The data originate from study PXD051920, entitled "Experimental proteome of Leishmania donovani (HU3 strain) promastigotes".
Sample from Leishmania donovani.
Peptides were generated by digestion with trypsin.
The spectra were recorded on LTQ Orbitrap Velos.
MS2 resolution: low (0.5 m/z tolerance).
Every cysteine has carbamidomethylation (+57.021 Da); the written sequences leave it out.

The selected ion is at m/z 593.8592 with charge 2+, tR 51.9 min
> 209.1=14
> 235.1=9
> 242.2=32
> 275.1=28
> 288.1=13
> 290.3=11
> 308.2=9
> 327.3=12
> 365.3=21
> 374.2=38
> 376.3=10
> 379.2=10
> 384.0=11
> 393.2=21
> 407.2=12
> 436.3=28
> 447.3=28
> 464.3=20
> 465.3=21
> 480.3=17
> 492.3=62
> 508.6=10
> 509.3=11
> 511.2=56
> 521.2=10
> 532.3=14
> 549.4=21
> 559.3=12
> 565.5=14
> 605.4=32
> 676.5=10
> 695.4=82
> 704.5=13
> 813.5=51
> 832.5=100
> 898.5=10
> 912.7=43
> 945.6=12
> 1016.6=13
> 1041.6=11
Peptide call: VAALHLAHVGAK - 99%
PTMs: none
Calculated mass: 1185.6982 Da
Mass error: +4.7 ppm
Share of listed intensity explained: 63%
Bond coverage: 8 of 11
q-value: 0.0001
Neutral mass: 1185.704 Da
Order taken from the database: V1-A2, G10-K12
Marked peaks:
mz,ion
242.2,b3
275.1,y3
327.3,a4
374.2,y4
407.2,b8 2+
464.3,a5
492.3,b5
511.2,y5
605.4,b6
676.5,b7
695.4,y7
813.5,b8
832.5,y8
912.7,b9
945.6,y9
1016.6,y10